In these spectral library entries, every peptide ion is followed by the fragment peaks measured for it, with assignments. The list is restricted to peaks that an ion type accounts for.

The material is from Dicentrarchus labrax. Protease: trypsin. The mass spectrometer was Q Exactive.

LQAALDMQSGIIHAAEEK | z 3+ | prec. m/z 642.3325
147.1128   26 (y(1))
225.1232   38 (b(2)-NH3)
242.1497   100 (b(2))
258.1446   26 (y(2)-H2O)
271.1399   14 (QAA internal)
276.1555   20 (y(2))
300.1560   34 (ALD internal)
313.1867   43 (b(3))
371.1921   21 (AALD internal)
476.2356   22 (y(4))
547.2722   36 (y(5))
657.3300   13 (y(12) 2+)
684.3308   55 (y(6))
797.4144   38 (y(7))
854.4078   14 (b(8)-NH3)
967.5213   35 (y(9))
1054.5529   70 (y(10))
1165.5854   22 (y(11)-NH3)
1182.6112   15 (y(11))
1313.6505   12 (y(12))
1428.6807   13 (y(13))
1429.6816   13 (y(13) iso1)
Confidence in the match: 99%

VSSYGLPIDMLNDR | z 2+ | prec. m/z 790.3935
136.0756   11 (imm Y)
143.1179   2 (GL-CO internal)
159.1128   3 (a(2))
169.0970   3 (b(2)-H2O)
171.1127   2 (GL internal)
175.1189   17 (y(1))
187.1076   4 (b(2))
221.0920   3 (YG internal)
223.1076   7 (SY-CO internal)
251.1025   3 (SY internal)
256.1291   8 (b(3)-H2O)
308.1238   9 (SYG internal)
326.1706   4 (PID internal)
334.1758   5 (YGL internal)
395.1557   6 (SSYG internal)
404.1874   3 (y(3))
457.2109   2 (PIDM internal)
487.2419   5 (y(8) 2+)
517.2722   3 (y(4))
648.3126   20 (y(5))
763.3392   9 (y(6))
876.4227   4 (y(7))
956.4540   4 (y(8)-NH3)
973.4763   100 (y(8))
1086.5619   5 (y(9))
1143.5819   15 (y(10))
Confidence in the match: 99%